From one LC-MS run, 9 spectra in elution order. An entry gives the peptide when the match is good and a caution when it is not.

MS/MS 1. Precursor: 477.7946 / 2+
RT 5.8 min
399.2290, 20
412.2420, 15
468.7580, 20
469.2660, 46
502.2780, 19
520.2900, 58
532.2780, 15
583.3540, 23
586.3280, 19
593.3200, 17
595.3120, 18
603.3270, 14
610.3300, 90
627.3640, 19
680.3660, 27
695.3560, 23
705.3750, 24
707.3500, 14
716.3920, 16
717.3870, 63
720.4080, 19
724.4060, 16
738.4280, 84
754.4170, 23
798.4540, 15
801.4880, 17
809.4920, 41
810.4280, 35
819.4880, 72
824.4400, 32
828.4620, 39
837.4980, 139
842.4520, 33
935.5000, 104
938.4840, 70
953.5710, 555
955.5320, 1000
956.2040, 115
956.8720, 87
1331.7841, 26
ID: RTAPPSKVV, strong, 90%
Identified fragments:
798.4540 → y8+
610.3300 → b6+
738.4280 → b7+
837.4980 → b8+
593.3200 → b6-NH3+
720.4080 → b7-H2O+
819.4880 → b8-H2O+
809.4920 → a8+
469.2660 → parent-NH3++

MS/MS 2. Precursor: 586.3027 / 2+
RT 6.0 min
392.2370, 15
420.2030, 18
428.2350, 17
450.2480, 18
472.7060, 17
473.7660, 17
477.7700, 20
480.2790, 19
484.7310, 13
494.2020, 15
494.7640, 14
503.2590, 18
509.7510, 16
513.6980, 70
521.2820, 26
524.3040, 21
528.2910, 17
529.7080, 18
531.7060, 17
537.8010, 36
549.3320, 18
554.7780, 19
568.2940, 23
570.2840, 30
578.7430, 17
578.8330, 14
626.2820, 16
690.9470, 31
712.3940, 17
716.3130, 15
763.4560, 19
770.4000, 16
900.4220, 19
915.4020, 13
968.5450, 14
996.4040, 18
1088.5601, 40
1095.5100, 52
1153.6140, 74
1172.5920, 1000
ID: not identified

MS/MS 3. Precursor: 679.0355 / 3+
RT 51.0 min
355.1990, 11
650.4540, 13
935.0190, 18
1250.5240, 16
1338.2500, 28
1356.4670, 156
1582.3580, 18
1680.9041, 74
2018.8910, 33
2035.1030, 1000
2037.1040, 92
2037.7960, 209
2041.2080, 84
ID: no confident match

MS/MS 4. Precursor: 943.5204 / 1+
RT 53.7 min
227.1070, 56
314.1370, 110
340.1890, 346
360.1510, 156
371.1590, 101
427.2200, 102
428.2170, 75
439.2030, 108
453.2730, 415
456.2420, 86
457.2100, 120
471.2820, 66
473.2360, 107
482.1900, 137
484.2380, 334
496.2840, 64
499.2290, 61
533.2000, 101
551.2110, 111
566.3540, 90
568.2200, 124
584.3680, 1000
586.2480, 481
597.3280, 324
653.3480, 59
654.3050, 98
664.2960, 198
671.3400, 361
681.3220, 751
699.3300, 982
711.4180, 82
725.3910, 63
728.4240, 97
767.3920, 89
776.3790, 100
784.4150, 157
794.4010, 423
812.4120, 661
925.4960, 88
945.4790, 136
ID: SQGSPELLI, very strong, 98%
Identified fragments:
584.3680 → y5+
728.4240 → y7+
360.1510 → b4+
457.2100 → b5+
586.2480 → b6+
699.3300 → b7+
812.4120 → b8+
566.3540 → y5-H2O+
439.2030 → b5-H2O+
681.3220 → b7-H2O+
794.4010 → b8-H2O+
671.3400 → a7+
784.4150 → a8+
925.4960 → parent-H2O+
227.1070 → internal-PE
314.1370 → internal-SPE
340.1890 → internal-PEL
371.1590 → internal-GSPE
427.2200 → internal-SPEL
453.2730 → internal-PELL

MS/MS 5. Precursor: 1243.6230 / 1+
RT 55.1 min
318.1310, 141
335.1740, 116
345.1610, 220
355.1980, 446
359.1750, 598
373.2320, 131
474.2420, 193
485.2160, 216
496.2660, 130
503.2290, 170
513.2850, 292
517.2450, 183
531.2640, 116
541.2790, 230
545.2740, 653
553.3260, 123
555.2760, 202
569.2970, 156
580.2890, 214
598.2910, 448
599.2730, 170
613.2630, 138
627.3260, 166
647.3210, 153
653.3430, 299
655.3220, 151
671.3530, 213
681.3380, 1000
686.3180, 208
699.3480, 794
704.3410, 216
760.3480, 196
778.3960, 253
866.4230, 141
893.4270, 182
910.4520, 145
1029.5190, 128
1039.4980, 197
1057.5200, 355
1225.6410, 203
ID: PVTGWGTPNFPA, very strong, 98%
Identified fragments:
545.2740 → y5+
355.1980 → b4+
541.2790 → b5+
598.2910 → b6+
699.3480 → b7+
910.4520 → b9+
1057.5200 → b10+
686.3180 → y7-NH3+
580.2890 → b6-H2O+
681.3380 → b7-H2O+
778.3960 → b8-H2O+
893.4270 → b9-NH3+
1039.4980 → b10-H2O+
513.2850 → a5+
671.3530 → a7+
1029.5190 → a10+
345.1610 → internal-TGW
359.1750 → internal-PNF

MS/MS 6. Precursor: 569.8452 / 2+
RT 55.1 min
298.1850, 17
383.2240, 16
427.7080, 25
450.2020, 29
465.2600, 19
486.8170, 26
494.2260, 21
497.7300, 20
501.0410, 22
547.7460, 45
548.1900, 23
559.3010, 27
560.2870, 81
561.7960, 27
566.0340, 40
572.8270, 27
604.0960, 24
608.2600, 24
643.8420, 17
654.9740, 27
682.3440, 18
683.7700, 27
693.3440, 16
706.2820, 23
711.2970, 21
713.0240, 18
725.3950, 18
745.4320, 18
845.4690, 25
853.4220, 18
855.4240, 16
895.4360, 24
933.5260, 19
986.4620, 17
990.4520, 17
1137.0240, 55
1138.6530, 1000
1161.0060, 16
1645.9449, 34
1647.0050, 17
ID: unknown

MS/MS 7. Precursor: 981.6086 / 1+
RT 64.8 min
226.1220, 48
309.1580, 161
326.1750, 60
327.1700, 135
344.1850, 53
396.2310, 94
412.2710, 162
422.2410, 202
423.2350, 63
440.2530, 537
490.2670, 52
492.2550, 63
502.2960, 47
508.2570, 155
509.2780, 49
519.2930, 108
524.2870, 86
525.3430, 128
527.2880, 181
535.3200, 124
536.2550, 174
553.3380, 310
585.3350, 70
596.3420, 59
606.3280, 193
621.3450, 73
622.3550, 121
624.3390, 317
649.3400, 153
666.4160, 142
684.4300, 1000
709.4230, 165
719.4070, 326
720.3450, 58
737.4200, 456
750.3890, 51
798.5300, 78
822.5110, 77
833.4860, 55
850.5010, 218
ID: SPLPQTILL, strong, 90%
Identified fragments:
684.4300 → y6+
624.3390 → b6+
737.4200 → b7+
850.5010 → b8+
666.4160 → y6-H2O+
606.3280 → b6-H2O+
719.4070 → b7-H2O+
833.4860 → b8-NH3+
596.3420 → a6+
709.4230 → a7+
822.5110 → a8+
226.1220 → internal-PQ
309.1580 → internal-PQT-H2O
327.1700 → internal-PQT
440.2530 → internal-LPQT
553.3380 → internal-PQTIL

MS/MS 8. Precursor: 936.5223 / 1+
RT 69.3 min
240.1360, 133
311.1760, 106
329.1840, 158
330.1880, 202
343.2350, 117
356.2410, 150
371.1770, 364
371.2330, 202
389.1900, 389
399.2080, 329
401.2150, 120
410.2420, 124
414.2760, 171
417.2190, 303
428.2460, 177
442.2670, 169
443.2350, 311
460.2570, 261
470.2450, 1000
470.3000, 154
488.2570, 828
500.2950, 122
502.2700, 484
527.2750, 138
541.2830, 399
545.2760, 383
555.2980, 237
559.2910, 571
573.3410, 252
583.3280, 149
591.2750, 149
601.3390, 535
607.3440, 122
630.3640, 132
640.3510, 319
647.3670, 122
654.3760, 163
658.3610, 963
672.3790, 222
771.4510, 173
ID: MVVSAIGIF, strong, 95%
Identified fragments:
607.3440 → y6+
330.1880 → b3+
417.2190 → b4+
488.2570 → b5+
601.3390 → b6+
658.3610 → b7+
771.4510 → b8+
399.2080 → b4-H2O+
470.2450 → b5-H2O+
583.3280 → b6-H2O+
640.3510 → b7-H2O+
460.2570 → a5+
573.3410 → a6+
630.3640 → a7+
329.1840 → internal-SAIG
371.2330 → internal-VSAI

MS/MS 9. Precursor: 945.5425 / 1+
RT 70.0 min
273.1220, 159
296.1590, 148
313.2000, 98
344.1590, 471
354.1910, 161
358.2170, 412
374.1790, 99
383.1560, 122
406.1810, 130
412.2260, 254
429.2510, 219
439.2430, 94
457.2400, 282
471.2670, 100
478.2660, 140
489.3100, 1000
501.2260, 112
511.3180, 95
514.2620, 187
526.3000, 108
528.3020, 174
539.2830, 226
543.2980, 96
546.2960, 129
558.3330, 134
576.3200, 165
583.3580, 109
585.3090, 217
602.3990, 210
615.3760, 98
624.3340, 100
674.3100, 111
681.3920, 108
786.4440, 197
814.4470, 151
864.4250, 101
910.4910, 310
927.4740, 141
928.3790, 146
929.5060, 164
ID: GSQALPLFI, strong, 90%
Identified fragments:
489.3100 → y4+
602.3990 → y5+
273.1220 → b3+
344.1590 → b4+
457.2400 → b5+
814.4470 → b8+
439.2430 → b5-H2O+
429.2510 → a5+
358.2170 → internal-PLF

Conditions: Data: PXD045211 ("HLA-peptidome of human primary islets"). The origin of the sample is Homo sapiens. Conditions of this sample: material: pancreatic islets; clinical group: non-diabetic donor; treatment: none (untreated); extract: HLA class I-bound peptides (W6/32 immunoprecipitation). Sample preparation did not include digestion with a protease. Measurements were performed with timsTOF SCP as the instrument.